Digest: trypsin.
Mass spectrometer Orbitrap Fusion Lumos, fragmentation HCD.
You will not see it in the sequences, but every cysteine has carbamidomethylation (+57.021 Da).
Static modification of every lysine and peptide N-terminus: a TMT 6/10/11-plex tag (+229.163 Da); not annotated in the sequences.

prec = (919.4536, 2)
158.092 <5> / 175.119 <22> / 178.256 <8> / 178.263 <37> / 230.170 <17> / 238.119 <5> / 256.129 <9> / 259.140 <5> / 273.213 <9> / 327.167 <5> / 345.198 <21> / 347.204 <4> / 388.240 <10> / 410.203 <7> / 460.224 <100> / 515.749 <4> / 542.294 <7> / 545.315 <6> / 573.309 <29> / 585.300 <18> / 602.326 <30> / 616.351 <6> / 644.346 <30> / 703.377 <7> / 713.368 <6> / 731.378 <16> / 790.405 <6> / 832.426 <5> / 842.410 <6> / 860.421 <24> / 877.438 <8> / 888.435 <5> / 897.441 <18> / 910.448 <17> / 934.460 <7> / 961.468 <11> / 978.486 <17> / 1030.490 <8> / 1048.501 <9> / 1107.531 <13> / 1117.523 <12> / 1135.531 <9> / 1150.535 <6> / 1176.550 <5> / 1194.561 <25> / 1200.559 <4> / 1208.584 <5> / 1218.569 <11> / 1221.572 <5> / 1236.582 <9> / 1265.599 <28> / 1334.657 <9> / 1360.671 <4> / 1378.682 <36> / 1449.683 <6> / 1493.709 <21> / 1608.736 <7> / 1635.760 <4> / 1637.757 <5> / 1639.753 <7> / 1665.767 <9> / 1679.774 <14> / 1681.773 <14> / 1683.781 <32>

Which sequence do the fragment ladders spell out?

From precursor m/z 919.4536 and charge 2+, the neutral mass comes to 1836.893 Da.

y ladder (C-terminus first), start = water + proton (19.018):
y1 175.119: +156.101 = R
y3 347.204: +172.085 = a gap consistent with A + T
y? 602.326: +255.122 = a stretch that the mass alone does not identify
y? 703.377: +101.051 = T
y? 790.405: +87.028 = S
y? 877.438: +87.033 = S
y? 978.486: +101.048 = T
y? 1107.531: +129.045 = E
y? 1194.561: +87.030 = S
y? 1265.599: +71.038 = A
y? 1378.682: +113.083 = L/I
y? 1493.709: +115.027 = D
Beyond the last y ion, up to the whole peptide (MH+): 344.19 = D with the terminal +229.16

Reading from the N-terminal end, the b series starts at a proton (1.007):
b1 345.198: +344.191 = D with the terminal +229.16
b2 460.224: +115.026 = D
b3 573.309: +113.085 = L/I
b4 644.346: +71.037 = A
b5 731.378: +87.032 = S
b6 860.421: +129.043 = E
b7 961.468: +101.047 = T
b8 1048.501: +87.033 = S
b9 1135.531: +87.030 = S
b10 1236.582: +101.051 = T

That gives DDLASETSST{255.122}{172.085}R; these steps do not settle the rest. L = Leu or Ile.

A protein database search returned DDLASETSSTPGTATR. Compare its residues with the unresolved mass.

255.122: PGT, 255.122 by calculation
172.085: AT, 172.085 by calculation
Whole peptide: calculated 1836.890 Da, measured 1836.893.

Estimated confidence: near certain, 99%
Assignments: 158.092 = y1-NH3, 175.119 = y1, 230.170 = whole tag, 238.119 = int TPG-H2O, 256.129 = int TPG, 259.140 = y2-NH3, 327.167 = int PGTA, 345.198 = b1, 347.204 = y3, 460.224 = b2, 545.315 = a3, 573.309 = b3, 585.300 = y6-NH3, 602.326 = y6, 616.351 = a4, 644.346 = b4, 703.377 = y7, 713.368 = b5-H2O, 731.378 = b5, 790.405 = y8, 832.426 = a6, 842.410 = b6-H2O, 860.421 = b6, 877.438 = y9, 910.448 = p-H2O++, 961.468 = b7, 978.486 = y10, 1030.490 = b8-H2O, 1048.501 = b8, 1107.531 = y11, 1117.523 = b9-H2O, 1135.531 = b9, 1176.550 = y12-H2O, 1194.561 = y12, 1208.584 = a10, 1218.569 = b10-H2O, 1236.582 = b10, 1265.599 = y13, 1360.671 = y14-H2O, 1378.682 = y14, 1493.709 = y15